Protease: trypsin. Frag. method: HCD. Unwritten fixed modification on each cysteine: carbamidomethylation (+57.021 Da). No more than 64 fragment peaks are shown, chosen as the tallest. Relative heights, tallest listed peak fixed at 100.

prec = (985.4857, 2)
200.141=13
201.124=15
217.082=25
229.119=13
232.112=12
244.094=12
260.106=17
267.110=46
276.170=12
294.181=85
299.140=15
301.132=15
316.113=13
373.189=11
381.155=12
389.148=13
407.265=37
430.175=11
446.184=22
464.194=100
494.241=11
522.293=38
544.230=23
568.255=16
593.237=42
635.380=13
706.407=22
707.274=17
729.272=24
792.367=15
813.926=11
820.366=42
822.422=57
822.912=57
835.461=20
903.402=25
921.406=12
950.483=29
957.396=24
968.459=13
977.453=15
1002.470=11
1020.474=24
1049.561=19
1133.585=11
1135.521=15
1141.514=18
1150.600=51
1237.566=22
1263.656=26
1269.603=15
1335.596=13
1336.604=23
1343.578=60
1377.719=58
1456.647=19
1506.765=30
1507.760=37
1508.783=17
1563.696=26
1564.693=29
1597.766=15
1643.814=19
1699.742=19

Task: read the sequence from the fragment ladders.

With a charge of 2+, the precursor at m/z 985.4857 amounts to 1968.957 Da as a neutral molecule.

With water plus a proton (19.018) as the starting point, the y ladder from the C-terminus reads:
y2 294.181: +275.163 = a gap (could be F + K, in either order)
y3 407.265: +113.084 = L/I
y4 522.293: +115.028 = D
y5 635.380: +113.087 = L/I
y6 706.407: +71.027 = A
y7 835.461: +129.054 = E
y8 950.483: +115.022 = D
y9 1049.561: +99.078 = V
y10 1150.600: +101.039 = T
y12 1377.719: +227.119 = a gap (could be A + R, or L/I + N, or Q + V, in either order)
y13 1506.765: +129.046 = E
y14 1643.814: +137.049 = H
Beyond the last y ion, up to the whole peptide (MH+): 326.15 = a gap that this step does not resolve

The b series is read from the N-terminus and starts from a proton (1.007):
b ion 464.194: +463.187 = a gap that this step does not resolve
b ion 593.237: +129.043 = E
b ion 707.274: +114.037 = N
b ion 820.366: +113.092 = L/I
b ion 921.406: +101.040 = T
b ion 1020.474: +99.068 = V
b ion 1335.596: +315.122 = a gap (could be E + W, in either order)
b ion 1563.696: +228.100 = a gap (could be D + L/I, or E + V, or M + P, or N + N, in either order)
(MH+ - H2O) less the final b ion: 388.26 = a gap that this step does not resolve

The steps fix [326.15 Da]HENLTVDEALDL[275.163 Da], where a mass stands for residues that they leave open. Any L could be I.

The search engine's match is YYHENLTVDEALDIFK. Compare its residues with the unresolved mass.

- YY: calculated 326.127, observed 326.15
- FK: calculated 275.163, observed 275.163
The whole peptide comes to 1968.947 Da, against 1968.957 measured.

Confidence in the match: 99%
Assignments: [(464.194, "b3+"), (294.181, "y2+"), (1377.719, "y12+"), (822.422, "y14++"), (1150.600, "y10+"), (267.110, "internal-HE"), (593.237, "b4+"), (820.366, "b6+"), (522.293, "y4+"), (407.265, "y3+"), (1507.760, "y13+ iso1"), (1506.765, "y13+"), (1564.693, "b13+ iso1"), (950.483, "y8+"), (1563.696, "b13+"), (903.402, "b7-H2O+"), (1020.474, "b8+"), (706.407, "y6+"), (446.184, "b3-H2O+"), (835.461, "y7+"), (1643.814, "y14+"), (1049.561, "y9+"), (707.274, "b5+"), (568.255, "b9++"), (301.132, "internal-YH"), (792.367, "a6+"), (201.124, "internal-TV"), (1135.521, "b9+"), (299.140, "a2+"), (316.113, "internal-DEA"), (635.380, "y5+"), (1335.596, "b11+"), (229.119, "internal-LD"), (244.094, "internal-EN"), (921.406, "b7+"), (276.170, "y2-H2O+"), (381.155, "internal-HEN"), (1002.470, "b8-H2O+"), (1133.585, "y10-NH3+"), (430.175, "internal-YHE")]